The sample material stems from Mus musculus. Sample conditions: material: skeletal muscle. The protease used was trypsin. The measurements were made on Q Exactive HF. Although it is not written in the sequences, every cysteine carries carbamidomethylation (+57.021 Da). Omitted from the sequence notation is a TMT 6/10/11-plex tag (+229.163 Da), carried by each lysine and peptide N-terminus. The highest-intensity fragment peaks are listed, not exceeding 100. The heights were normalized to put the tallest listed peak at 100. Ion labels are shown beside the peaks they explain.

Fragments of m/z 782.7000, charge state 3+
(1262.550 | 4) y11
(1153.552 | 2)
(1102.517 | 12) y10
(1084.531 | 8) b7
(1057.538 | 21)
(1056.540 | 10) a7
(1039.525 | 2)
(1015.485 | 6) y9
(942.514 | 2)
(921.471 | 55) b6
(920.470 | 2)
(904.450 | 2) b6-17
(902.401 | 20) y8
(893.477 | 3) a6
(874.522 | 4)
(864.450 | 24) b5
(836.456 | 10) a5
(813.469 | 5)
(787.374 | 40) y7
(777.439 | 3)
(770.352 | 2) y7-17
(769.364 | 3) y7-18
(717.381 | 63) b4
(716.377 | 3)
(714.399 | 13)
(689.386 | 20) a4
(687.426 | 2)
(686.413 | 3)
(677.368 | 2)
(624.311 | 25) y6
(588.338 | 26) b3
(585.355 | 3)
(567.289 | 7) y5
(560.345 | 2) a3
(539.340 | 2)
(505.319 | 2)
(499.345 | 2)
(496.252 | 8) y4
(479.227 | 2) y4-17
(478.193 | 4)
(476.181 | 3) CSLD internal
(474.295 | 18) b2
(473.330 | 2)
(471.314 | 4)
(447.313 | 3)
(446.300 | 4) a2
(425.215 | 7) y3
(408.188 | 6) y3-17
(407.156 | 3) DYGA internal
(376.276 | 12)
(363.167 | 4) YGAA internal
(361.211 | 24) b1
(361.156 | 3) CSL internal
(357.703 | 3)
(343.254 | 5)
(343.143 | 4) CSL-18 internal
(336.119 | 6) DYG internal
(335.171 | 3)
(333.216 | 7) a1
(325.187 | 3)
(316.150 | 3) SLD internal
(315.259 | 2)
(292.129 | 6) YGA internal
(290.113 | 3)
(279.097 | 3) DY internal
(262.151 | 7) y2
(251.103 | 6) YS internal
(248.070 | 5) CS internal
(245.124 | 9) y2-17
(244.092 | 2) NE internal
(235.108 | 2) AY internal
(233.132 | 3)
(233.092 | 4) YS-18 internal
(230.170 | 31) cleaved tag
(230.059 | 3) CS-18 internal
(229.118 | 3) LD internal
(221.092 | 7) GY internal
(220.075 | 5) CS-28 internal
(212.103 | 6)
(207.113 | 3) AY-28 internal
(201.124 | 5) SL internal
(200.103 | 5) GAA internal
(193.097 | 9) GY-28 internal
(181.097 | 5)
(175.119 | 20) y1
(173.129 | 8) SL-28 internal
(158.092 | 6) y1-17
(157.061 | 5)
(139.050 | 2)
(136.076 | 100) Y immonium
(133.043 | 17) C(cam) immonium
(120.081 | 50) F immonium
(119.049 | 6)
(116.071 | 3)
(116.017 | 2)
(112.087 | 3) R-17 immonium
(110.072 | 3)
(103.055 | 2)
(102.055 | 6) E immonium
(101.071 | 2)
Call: MINEFGYCSLDYGAAYSR
Confidence: 0.99
Formula: C101[13C]4H153N24[15N]O32S2 | Precursor mass error: +5.2 ppm | Share of listed intensity explained: 83% | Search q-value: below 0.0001 | Protein: Titin (Ttn, A2ASS6) | Location: 1759-1776 | Protein's organism: Mus musculus | Order not fixed by the main ion series: none